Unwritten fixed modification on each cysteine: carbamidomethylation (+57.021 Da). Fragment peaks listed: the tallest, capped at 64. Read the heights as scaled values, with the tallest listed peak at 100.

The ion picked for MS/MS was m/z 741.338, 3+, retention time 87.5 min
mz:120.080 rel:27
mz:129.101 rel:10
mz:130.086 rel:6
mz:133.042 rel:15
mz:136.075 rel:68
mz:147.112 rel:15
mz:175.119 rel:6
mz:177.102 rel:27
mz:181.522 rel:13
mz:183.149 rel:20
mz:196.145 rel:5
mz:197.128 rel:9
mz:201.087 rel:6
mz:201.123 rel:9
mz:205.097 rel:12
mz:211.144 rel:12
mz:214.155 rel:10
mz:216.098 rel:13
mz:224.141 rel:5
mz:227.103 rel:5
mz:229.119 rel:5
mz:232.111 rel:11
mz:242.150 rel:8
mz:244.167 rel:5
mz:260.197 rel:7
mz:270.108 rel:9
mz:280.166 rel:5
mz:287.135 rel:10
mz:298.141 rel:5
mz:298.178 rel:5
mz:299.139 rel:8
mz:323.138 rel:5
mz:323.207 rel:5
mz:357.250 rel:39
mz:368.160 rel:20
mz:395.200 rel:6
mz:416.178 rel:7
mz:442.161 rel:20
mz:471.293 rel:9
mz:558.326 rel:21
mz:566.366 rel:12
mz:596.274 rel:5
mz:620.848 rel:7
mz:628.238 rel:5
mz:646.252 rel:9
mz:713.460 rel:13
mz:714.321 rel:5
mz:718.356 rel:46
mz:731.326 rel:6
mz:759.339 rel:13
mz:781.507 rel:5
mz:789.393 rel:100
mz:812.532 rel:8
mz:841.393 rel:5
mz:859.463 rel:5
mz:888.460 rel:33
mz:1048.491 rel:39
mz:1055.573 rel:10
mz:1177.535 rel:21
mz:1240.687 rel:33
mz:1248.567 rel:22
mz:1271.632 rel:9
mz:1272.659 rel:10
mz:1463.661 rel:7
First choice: GFYYDISQAECVACSNPLK (confidence 0.99)
Elemental formula: C97H144N24O32S2 | Calculated monoisotopic mass: 2220.9820 Da | Share of listed intensity explained: 73% | Source protein: Cysteine repeat modular protein A (TGRH88_069420, A0A7J6K144) | Position in protein: 1986-2004 | Taxon: Toxoplasma gondii | Neutral mass: 2220.992 Da | Order not fixed by the main ion series: G1-F2, Y4-D5, S7-Q8
Peak labels:
* 147.112 = y1
* 260.197 = y2
* 357.250 = y3
* 471.293 = y4
* 558.326 = y5
* 718.356 = y6
* 789.393 = y7
* 395.200 = y7(2+)
* 888.460 = y8
* 1048.491 = y9
* 1177.535 = y10
* 1248.567 = y11
* 1463.661 = y13
* 205.097 = b2
* 368.160 = b3
* 646.252 = b5
* 759.339 = b6
* 129.101 = y1-H2O
* 130.086 = y1-NH3
* 628.238 = b5-H2O
* 177.102 = a2
* 183.149 = internal PL-CO
* 201.087 = internal AE
* 201.123 = internal IS
* 211.144 = internal PL
* 216.098 = internal SQ
* 229.119 = internal DI
* 287.135 = internal SQA
* 416.178 = internal SQAE
* 442.161 = internal YYD
* 120.080 = immonium F
* 133.042 = immonium C(cam)
* 136.075 = immonium Y

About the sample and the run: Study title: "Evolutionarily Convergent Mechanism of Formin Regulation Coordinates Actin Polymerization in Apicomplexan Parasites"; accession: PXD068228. Species sampled: Toxoplasma gondii ME49. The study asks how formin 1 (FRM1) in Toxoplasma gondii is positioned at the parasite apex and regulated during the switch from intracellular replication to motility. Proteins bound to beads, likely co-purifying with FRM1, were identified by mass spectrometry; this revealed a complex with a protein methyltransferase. The sample: strain: ME49; extract: in-gel tryptic digest. The protease used was trypsin. Instrument | Orbitrap Eclipse.